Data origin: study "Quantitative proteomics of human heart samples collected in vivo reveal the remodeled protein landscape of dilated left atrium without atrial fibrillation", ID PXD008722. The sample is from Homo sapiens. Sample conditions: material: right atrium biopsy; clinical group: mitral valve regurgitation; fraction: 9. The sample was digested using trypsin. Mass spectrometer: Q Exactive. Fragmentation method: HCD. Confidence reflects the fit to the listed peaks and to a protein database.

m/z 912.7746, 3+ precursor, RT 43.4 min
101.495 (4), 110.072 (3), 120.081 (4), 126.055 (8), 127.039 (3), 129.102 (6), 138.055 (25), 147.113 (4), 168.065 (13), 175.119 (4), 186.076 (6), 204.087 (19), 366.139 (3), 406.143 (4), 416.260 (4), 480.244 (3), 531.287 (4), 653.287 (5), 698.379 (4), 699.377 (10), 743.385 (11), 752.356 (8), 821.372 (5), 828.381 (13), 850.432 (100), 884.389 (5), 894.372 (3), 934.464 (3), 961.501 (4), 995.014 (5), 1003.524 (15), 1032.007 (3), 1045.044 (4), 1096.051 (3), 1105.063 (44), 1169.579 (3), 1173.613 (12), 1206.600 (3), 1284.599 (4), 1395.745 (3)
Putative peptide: unassigned
Observed mass: 2735.302 Da